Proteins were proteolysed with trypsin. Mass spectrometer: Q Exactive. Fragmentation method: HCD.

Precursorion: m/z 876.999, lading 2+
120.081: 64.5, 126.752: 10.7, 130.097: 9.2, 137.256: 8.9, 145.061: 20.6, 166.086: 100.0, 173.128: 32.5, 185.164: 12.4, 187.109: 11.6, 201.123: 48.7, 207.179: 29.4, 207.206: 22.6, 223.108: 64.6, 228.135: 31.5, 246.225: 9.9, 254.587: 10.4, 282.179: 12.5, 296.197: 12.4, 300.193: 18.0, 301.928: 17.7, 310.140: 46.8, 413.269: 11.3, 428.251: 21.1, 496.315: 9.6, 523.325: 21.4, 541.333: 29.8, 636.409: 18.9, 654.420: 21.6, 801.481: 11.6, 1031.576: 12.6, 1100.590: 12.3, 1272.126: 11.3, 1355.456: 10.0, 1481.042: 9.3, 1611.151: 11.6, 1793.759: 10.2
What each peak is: y1 (166.086), y2 (223.108), y3 (310.140), b2 (201.123), b3 (300.193), b4 (428.251), b5 (541.333), b6 (654.420), b7 (801.481), b9 (1031.576), b3-H2O (282.179), b5-H2O (523.325), b6-H2O (636.409), b10-H2O (1100.590), a2 (173.128), SG internal (145.061), VS internal (187.109), VQ internal (228.135), imm. F (120.081)
Proposed peptide: SIVQLLFETSLLVSGF - very high
Formula: C83H133N17O24 | Theoretical neutral mass: 1751.9709 Da | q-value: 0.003 | Observed mass: 1751.983 Da | Cleavage: one end was not made by the enzyme | Residues the ladder does not order: S1-I2, E8-T9, S10-V13